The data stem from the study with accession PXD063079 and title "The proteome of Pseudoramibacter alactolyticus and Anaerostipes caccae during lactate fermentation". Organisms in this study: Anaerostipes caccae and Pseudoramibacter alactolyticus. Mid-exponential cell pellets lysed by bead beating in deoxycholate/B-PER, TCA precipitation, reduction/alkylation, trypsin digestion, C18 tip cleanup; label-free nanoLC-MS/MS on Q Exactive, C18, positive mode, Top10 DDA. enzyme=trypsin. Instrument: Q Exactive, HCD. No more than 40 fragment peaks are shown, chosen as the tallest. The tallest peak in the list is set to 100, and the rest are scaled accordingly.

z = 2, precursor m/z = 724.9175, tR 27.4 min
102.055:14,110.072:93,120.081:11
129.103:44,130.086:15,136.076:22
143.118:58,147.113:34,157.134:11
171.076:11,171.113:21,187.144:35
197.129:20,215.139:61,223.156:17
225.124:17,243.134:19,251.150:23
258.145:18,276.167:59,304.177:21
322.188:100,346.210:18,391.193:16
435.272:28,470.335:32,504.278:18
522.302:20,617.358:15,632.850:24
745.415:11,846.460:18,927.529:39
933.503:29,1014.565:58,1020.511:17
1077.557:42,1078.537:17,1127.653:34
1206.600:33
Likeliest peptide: AIHISPGNSLIAQK, 90%
Modifications: none; Chemical formula: C64H109N19O19; Theoretical neutral mass: 1447.8147 Da; Precursor error: +4.0 ppm; Explained intensity: 50%; Cleavages seen: 6 of 13; From protein: TIGR00266 family protein (HMP0721_0208, E6MDX5); Protein positions: 84-97; Species: Pseudoramibacter alactolyticus; Stretches of unproven order: A1-I2, P6-I11, A12-Q13
Fragment matches: 322.188 = b3; 110.072 = immonium H; 1014.565 = y10; 129.103 = y1-H2O; 927.529 = y9; 1127.653 = y11; 147.113 = y1; 435.272 = b4; 632.850 = y12++; 251.150 = int IH; 304.177 = b3-H2O; 522.302 = b5; 258.145 = y2-NH3; 346.210 = y3; 223.156 = int IH-CO; 130.086 = y1-NH3; 157.134 = a2
Probable co-eluting peptide: ELEGSSTQLLDTR (2+, m/z 724.87): 243.134 = b2; 276.167 = y2; 391.193 = y3; 504.278 = y4; 933.503 = y8; 1077.557 = y10; 1206.600 = y11